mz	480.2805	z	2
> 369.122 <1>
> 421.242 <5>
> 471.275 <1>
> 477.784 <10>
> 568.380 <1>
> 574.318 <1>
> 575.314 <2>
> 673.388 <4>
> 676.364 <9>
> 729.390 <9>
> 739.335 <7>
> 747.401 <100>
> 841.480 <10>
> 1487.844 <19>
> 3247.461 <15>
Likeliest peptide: IVATSLEAR 90%
Modified residues: none; Elemental formula: C41H74N12O14; Monoisotopic mass: 958.5447 Da; Error: +1.8 ppm; Matched intensity: 62%; Backbone bonds with an ion: 3 of 8; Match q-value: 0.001; Source protein: CO-methylating acetyl-CoA synthase (CD630_07280, Q189S5); Protein positions: 278-286; Species: Clostridioides difficile; Precursor neutral mass: 958.546 Da
What each peak is: 471.275 precursor-H2O^2+, 575.314 y5, 676.364 y6, 729.390 y7-H2O, 747.401 y7

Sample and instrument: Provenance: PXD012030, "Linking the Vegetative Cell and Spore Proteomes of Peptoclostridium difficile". Sample species: Clostridioides difficile 630. Recorded for this sample: strain: 630; method: 15N metabolic labelling; ZIC-HILIC fractionation; nanoLC FT-ICR MS/MS. Proteolysis was carried out with trypsin.